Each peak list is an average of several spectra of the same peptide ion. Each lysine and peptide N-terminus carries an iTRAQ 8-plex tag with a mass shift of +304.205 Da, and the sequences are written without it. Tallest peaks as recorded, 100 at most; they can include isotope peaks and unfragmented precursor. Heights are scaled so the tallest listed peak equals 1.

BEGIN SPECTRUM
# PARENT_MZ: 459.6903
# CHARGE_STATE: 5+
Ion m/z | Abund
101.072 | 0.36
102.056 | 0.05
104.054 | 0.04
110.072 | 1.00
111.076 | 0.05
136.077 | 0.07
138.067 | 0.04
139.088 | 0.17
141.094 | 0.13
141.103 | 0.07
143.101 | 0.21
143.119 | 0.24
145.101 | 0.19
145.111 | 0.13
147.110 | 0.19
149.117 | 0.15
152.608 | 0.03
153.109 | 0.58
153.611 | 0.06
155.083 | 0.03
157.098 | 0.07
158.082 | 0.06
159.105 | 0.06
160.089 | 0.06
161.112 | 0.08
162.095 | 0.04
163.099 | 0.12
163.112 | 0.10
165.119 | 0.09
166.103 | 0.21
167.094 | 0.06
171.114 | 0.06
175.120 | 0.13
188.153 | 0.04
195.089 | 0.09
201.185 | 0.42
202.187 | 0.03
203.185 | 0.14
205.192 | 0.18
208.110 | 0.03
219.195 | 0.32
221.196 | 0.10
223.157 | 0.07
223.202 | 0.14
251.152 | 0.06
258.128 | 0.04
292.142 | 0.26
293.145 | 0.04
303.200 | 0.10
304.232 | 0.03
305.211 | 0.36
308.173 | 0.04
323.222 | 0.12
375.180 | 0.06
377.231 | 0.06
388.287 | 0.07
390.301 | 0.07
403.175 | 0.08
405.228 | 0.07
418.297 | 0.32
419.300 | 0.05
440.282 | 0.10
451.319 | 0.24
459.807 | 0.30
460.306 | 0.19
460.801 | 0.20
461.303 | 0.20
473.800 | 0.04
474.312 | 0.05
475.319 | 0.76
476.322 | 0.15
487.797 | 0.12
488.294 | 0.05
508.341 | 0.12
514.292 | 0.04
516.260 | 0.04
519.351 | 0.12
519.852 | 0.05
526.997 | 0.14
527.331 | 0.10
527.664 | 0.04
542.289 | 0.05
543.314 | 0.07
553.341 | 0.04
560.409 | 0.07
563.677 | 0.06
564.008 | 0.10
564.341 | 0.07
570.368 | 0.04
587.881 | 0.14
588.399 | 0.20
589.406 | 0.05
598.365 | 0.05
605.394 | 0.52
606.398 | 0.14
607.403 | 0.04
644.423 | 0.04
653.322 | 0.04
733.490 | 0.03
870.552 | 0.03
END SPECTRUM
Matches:
#1 IGIQPGHIHKPGK, 99%
From protein: Succinate--CoA ligase [ADP-forming] subunit alpha (sucD, P0AGE9); Residues: 135-147; Species: Escherichia coli
Ion assignments: 101.07 imm(Q), 110.07 imm(H), 111.08 imm(H) M+1, 292.14 int PGH, 293.15 int PGH M+1, 303.20 y_3^2, 305.21 whole tag, 308.17 int GHI, 390.30 a_1, 405.23 int PGHI, 418.30 b_1, 419.30 b_1 M+1, 451.32 y_1, 475.32 b_2, 476.32 b_2 M+1, 508.34 y_2, 519.35 y_4^2, 519.85 y_4^2 M+1, 527.00 y_9^3, 527.33 y_9^3 M+1, 527.66 y_9^3 M+2, 542.29 int PGHIH, 560.41 a_3, 587.88 y_5^2, 588.40 b_3, 589.41 b_3 M+1, 605.39 y_3, 606.40 y_3 M+1, 607.40 y_3 M+2, 644.42 y_6^2

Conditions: Material from Escherichia coli was analysed. Tandem mass spectra were obtained by HCD.